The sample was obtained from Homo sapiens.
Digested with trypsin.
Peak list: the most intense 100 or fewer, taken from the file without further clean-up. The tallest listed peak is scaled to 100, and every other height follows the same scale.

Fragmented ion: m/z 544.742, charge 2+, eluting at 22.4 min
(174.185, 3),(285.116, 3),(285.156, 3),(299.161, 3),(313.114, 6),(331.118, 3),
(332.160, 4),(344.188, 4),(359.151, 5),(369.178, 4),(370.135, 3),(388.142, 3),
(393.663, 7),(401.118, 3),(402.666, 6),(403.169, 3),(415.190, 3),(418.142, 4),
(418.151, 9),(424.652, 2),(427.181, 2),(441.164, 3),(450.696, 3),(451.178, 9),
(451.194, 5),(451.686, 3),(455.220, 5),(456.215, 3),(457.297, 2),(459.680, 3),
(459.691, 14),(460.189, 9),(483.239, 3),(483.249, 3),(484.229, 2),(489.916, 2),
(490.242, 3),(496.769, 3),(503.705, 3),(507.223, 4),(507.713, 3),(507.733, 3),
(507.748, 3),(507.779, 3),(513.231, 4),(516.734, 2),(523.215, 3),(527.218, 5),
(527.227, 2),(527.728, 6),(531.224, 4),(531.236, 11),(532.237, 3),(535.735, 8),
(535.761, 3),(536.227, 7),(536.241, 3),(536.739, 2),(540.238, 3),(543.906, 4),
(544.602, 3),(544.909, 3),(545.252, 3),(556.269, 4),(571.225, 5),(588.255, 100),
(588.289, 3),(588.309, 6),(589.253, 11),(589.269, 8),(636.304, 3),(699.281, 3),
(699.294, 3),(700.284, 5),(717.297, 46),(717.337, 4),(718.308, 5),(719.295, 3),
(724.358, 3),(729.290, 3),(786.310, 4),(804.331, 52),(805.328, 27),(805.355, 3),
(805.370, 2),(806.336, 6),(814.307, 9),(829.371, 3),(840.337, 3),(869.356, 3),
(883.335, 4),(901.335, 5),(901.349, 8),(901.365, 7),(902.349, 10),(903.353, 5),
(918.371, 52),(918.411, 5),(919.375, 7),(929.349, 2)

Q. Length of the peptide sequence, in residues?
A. The peptide has 9 residues.

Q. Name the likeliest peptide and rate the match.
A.
1. GLNSEGLY(ph)R (prob. 99%)

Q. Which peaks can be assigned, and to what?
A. 285.156 -> b3, 359.151 -> y5++, 393.663 -> y6-H2O++, 401.118 -> y2-NH3, 402.666 -> y6++, 403.169 -> y6++ 13C, 418.151 -> y2, 451.178 -> y7-NH3++, 459.691 -> y7++, 460.189 -> y7++ 13C, 507.223 -> y8-H2O++, 507.713 -> y8-NH3++, 531.236 -> y3, 532.237 -> y3 13C, 535.735 -> precursor-H2O++, 536.227 -> precursor-NH3++, 536.241 -> precursor-H2O++ 13C, 536.739 -> precursor-H2O++ 13C2, 540.238 -> b6-H2O, 571.225 -> y4-NH3, 588.255 -> y4, 589.253 -> y4 13C, 699.281 -> y5-H2O, 717.297 -> y5, 786.310 -> y6-H2O, 804.331 -> y6, 805.328 -> y6 13C, 806.336 -> y6 13C2, 901.349 -> y7-NH3, 918.371 -> y7, 919.375 -> y7 13C

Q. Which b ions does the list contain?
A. b3.

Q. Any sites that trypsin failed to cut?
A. No missed cleavages.

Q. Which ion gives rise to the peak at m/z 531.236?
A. The peak at m/z 531.236 is y3: the last 3 residues (LYR), charge 1+.

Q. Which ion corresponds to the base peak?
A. At m/z 588.255: y4, corresponding to the last 4 residues (GLYR), charge 1+.